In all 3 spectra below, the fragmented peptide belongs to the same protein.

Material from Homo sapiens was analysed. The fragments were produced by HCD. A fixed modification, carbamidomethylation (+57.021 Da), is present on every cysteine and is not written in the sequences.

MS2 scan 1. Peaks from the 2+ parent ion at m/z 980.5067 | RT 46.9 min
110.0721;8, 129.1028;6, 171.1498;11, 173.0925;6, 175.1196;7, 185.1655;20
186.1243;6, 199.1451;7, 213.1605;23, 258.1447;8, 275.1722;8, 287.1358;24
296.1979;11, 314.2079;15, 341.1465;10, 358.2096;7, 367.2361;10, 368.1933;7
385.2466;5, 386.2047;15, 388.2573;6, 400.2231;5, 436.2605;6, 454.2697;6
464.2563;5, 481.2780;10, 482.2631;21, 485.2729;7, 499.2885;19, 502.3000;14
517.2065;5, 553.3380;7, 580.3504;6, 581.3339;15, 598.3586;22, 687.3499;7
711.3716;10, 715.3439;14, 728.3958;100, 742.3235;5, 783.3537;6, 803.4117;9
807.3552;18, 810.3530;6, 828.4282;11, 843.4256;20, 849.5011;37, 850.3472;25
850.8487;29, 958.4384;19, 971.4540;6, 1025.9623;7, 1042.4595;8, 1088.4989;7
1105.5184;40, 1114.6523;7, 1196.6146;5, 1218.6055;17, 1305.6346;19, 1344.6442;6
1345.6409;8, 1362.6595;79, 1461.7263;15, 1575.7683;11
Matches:
- LVTANVGSLFDDPENLQK: almost certain, 99%
Interpreted peaks:
- y1-H2O, 129.10
- internal-TA, 173.09
- a2, 185.17
- b2, 213.16
- y2-NH3, 258.14
- y2, 275.17
- internal-TAN, 287.14
- b3-H2O, 296.20
- b3, 314.21
- internal-PEN, 341.15
- b4-H2O, 367.24
- b4, 385.25
- internal-VTAN, 386.20
- y3, 388.26
- b5-H2O, 481.28
- b5-NH3, 482.26
- y4-NH3, 485.27
- b5, 499.29
- y4, 502.30
- b6-H2O, 580.35
- b6-NH3, 581.33
- b6, 598.36
- y6-NH3, 711.37
- y6, 728.40
- y7, 843.43
- y9-NH3, 1088.50
- y9, 1105.52
- y10, 1218.61
- y11, 1305.63
- y12-H2O, 1344.64
- y12-NH3, 1345.64
- y12, 1362.66
- y13, 1461.73
- y14, 1575.77

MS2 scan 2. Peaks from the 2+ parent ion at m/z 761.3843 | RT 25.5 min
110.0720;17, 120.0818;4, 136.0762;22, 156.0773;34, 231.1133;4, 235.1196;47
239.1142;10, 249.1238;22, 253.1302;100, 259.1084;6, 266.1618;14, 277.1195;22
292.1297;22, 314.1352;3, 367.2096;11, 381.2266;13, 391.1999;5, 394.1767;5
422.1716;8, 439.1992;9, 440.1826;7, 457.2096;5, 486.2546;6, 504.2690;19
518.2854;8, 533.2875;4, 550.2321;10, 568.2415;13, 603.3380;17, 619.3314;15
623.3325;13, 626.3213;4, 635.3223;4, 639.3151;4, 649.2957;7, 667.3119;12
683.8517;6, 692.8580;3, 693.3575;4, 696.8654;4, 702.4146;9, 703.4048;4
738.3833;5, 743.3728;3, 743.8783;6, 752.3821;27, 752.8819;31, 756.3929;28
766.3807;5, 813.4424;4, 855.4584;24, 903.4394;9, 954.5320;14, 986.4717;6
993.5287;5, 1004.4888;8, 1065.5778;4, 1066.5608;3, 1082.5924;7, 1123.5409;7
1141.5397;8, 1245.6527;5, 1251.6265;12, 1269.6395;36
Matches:
- EFYQVVHTHKPH: almost certain, 99%
Interpreted peaks:
- immonium H, 110.07
- immonium F, 120.08
- immonium Y, 136.08
- y1, 156.08
- y2-H2O, 235.12
- internal-HT, 239.11
- a2, 249.12
- y2, 253.13
- b2-H2O, 259.11
- internal-HK, 266.16
- b2, 277.12
- internal-YQ, 292.13
- internal-THK, 367.21
- y3, 381.23
- internal-YQV, 391.20
- b3-H2O, 422.17
- internal-FYQ, 439.20
- b3, 440.18
- internal-HTHK, 504.27
- y4, 518.29
- y9-NH3²⁺, 533.29
- b4-H2O, 550.23
- b4, 568.24
- y5, 619.33
- y10²⁺, 623.33
- b10-H2O²⁺, 626.32
- b10²⁺, 635.32
- a5, 639.32
- b5-H2O, 649.30
- b5, 667.31
- b11²⁺, 683.85
- y11²⁺, 696.87
- y6-H2O, 738.38
- precursor-H2O²⁺, 752.38
- precursor-H2O²⁺+i, 752.88
- y6, 756.39
- b6, 766.38
- y7, 855.46
- b7, 903.44
- y8, 954.53
- b8-H2O, 986.47
- b8, 1004.49
- y9, 1082.59
- b9-H2O, 1123.54
- b9, 1141.54
- y10, 1245.65
- b10-H2O, 1251.63
- b10, 1269.64

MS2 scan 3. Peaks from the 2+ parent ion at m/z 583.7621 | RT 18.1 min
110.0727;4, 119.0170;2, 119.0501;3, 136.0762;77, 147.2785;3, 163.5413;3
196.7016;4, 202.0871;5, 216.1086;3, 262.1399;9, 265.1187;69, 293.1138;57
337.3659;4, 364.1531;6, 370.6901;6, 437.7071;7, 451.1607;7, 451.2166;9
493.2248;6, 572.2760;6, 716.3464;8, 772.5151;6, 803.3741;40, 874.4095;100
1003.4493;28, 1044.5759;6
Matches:
- YEASMSHVDK: almost certain, 99%
Interpreted peaks:
- immonium H, 110.07
- immonium Y, 136.08
- y2, 262.14
- a2, 265.12
- b2, 293.11
- b3, 364.15
- y8²⁺, 437.71
- y9-H2O²⁺, 493.22
- y6, 716.35
- y7, 803.37
- y8, 874.41
- y9, 1003.45

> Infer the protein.
Inositol polyphosphate-5-phosphatase A (INPP5A, Q14642).

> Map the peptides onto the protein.
LVTANVGSLFDDPENLQK (14-31), EFYQVVHTHKPH (36-47), YEASMSHVDK (61-70).

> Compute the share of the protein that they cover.
A total of 40 of 412 residues (10%).